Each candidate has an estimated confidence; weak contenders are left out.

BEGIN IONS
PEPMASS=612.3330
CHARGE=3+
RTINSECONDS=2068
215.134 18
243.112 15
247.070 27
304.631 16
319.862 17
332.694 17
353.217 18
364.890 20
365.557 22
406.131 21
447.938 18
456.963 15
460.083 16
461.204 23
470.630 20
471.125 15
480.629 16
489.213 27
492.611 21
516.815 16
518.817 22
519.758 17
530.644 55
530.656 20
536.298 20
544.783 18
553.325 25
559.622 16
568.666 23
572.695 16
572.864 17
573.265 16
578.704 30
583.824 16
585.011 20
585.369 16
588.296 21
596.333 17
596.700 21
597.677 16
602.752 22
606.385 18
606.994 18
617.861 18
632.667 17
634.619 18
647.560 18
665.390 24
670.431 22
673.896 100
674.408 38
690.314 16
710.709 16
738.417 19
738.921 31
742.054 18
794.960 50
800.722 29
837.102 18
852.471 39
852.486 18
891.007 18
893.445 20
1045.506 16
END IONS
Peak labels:
y5++	332.694
y12+++	492.611
y9++	553.325
y11-NH3++	665.390
y11++	673.896
y12++	738.417
y12++ 13C	738.921
y13++	794.960
y14++	852.471
Likeliest peptide: MDLELQKIAEKFSQR-[Amidated] (prob. 99%)
Modifications: amidation on the C-terminus
Molecular formula: C80H135N23O24S
Calculated mass: 1833.9771 Da
Mass error: +0.0 ppm
Bonds covered: 6 of 14
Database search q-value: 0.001
Protein match: Secretogranin-1 (Chgb, P16014)
Species: Mus musculus
Measured neutral mass: 1833.977 Da
Order not shown by the fragments: L5-Q6, K7-E10, K11-R15

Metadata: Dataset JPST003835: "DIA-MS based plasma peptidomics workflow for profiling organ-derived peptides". The biological material was derived from Mus musculus. Enzyme: none (no digestion step). Instrument = timsTOF HT.